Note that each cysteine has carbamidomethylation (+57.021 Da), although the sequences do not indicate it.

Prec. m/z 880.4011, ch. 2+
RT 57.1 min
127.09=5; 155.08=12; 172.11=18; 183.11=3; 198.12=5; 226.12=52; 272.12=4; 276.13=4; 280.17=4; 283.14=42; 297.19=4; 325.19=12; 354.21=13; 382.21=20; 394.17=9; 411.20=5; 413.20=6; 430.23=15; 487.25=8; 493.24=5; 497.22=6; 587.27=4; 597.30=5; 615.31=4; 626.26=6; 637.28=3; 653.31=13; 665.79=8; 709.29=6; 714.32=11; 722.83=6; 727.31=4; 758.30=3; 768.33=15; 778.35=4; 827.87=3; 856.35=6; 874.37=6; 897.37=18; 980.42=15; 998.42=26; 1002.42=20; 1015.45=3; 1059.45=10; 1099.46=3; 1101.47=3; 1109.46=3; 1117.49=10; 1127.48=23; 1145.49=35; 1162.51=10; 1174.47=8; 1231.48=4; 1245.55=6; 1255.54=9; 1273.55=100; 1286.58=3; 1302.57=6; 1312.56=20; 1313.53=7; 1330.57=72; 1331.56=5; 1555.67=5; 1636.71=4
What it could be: {"VGDPFHDETFQGPQVS": "confident, 99%"}
Mods: none
Formula: C78H110N20O27
Monoisotopic mass: 1758.7849 Da
Mass error: +1.5 ppm
Intensity explained: 79%
Bonds covered: 11 of 15
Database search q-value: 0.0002
Protein: Aldehyde dehydrogenase (SMACR_08869, A0A8S8ZEQ2)
Residues: 329-344
Neutral mass: 1758.788 Da
Peptide ends: one end was not made by the enzyme
Order not fixed by the main ion series: V1-D3, P4-H6
What each peak is:
430.23 → y4+
487.25 → y5+
615.31 → y6+
272.12 → b3+
653.31 → b6+
768.33 → b7+
897.37 → b8+
998.42 → b9+
1145.49 → b10+
1273.55 → b11+
637.28 → b11++
1330.57 → b12+
665.79 → b12++
714.32 → b13++
1555.67 → b14+
778.35 → b14++
827.87 → b15++
413.20 → y4-NH3+
597.30 → y6-H2O+
980.42 → b9-H2O+
1127.48 → b10-H2O+
1255.54 → b11-H2O+
1312.56 → b12-H2O+
1313.53 → b12-NH3+
1117.49 → a10+
1245.55 → a11+
1302.57 → a12+
127.09 → internal GP-CO
155.08 → internal GP
198.12 → internal PQ-CO
226.12 → internal PQ
276.13 → internal FQ
283.14 → internal QGP
325.19 → internal PQV
382.21 → internal GPQV
411.20 → internal QGPQ
497.22 → internal DPFH
626.26 → internal PFHDE
727.31 → internal PFHDET

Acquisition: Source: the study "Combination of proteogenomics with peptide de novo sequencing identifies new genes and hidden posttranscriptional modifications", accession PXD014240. The sample under study is from Sordaria macrospora. The sample: strain: R19027 (wild type); genotype: wild type; genome: PRJNA391581; material: mycelium; time: 7 days; medium: BMM liquid medium; method: trypsin digestion, pH 8. The proteins underwent trypsin digestion.